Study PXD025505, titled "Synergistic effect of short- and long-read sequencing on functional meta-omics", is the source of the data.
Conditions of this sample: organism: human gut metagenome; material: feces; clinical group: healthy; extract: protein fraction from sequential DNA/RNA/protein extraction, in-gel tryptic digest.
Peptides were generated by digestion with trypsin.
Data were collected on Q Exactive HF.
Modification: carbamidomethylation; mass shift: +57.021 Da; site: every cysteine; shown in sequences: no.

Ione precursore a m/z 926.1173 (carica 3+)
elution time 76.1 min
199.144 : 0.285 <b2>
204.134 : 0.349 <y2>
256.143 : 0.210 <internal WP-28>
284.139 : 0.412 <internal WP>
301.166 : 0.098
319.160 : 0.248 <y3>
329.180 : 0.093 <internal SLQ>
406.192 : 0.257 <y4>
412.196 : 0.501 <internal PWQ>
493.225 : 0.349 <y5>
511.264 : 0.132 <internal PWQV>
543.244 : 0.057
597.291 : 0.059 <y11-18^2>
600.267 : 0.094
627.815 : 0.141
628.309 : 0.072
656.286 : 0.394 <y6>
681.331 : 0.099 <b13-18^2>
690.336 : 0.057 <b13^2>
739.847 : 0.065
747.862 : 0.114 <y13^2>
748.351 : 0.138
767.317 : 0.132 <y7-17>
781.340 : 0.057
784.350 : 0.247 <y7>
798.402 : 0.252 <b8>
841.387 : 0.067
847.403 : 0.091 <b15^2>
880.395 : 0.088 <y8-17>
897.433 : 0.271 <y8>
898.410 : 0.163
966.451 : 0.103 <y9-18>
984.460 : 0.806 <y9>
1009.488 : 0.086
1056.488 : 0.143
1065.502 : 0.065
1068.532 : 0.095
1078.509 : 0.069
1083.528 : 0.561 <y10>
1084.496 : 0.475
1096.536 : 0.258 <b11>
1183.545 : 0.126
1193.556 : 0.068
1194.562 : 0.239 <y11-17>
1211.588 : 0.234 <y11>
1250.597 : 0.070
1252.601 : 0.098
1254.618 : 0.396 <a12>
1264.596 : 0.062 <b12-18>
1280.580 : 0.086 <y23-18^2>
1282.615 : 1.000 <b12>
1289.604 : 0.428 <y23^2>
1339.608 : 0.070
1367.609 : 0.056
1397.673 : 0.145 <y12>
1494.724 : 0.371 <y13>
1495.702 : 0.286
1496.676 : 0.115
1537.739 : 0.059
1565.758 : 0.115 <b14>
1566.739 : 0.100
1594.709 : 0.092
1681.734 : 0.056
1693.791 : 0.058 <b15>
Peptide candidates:
1. VVGGEEARPNSWPWQVSLQYSSN(deam)GK (confidence 0.99)
Modified residues: deamidation on N23 | Chemical formula: C123H182N34O40 | Precursor mass error: +1.7 ppm | Matched intensity: 76% | Bond coverage: 15 of 24 | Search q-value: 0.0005 | Precursor neutral mass: 2775.330 Da | Stretches of unproven order: G3-R8, P9-S11, G24-K25